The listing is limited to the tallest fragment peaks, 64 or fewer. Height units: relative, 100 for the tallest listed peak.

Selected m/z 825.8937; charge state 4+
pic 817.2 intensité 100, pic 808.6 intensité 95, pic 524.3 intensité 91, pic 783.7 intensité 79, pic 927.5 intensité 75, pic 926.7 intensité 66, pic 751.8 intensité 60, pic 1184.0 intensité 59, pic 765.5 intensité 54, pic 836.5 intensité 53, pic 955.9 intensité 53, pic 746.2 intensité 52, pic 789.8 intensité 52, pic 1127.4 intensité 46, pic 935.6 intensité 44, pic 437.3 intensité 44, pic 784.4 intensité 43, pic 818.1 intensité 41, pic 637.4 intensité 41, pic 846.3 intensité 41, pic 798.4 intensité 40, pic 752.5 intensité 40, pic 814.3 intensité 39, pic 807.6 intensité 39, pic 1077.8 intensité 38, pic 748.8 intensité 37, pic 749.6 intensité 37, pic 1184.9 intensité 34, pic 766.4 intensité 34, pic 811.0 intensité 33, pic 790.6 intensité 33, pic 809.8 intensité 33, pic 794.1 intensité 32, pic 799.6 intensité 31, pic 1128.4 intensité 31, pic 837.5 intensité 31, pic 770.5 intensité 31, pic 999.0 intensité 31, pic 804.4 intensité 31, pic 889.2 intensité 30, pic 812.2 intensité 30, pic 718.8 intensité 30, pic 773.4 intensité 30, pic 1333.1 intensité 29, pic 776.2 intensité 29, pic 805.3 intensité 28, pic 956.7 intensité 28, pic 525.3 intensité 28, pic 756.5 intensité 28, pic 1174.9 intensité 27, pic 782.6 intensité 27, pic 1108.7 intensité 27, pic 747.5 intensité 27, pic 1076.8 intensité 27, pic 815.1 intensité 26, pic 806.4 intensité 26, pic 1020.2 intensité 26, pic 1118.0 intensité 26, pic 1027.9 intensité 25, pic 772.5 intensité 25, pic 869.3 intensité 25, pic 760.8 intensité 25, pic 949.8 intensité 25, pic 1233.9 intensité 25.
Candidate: HLYFLHYEYEPAADSTDVTLVAQLSM(ox)DR
Certainty: 0.90
Runners-up: none
PTMs: oxidation on M26
Calculated mass: 3299.5445 Da
Matched intensity: 28%
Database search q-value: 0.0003
Neutral mass: 3299.546 Da
Peptide ends: one end was not made by the enzyme
Order taken from the database: H1-A12, A13-V18, M26-R28
Annotated peaks: 437.3 -> y3, 524.3 -> y4, 525.3 -> y4 iso1, 637.4 -> y5, 765.5 -> y6, 766.4 -> y6 iso1, 782.6 -> b12++, 836.5 -> y7, 837.5 -> y7 iso1, 935.6 -> y8, 955.9 -> b25+++, 1076.8 -> b18++, 1118.0 -> b19-H2O++, 1127.4 -> b19++, 1174.9 -> b20-H2O++, 1184.0 -> b20++, 1333.1 -> b23++

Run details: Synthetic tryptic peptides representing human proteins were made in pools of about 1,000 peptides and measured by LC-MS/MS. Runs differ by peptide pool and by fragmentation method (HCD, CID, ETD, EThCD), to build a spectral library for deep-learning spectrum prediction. Sample conditions: run type: standard; material: synthetic tryptic peptide pool. The instrument in this experiment was Orbitrap Fusion ETD; ions were fragmented by CID. Expect fragment mass errors of up to 0.5 m/z. These are synthetic peptides, not a digest.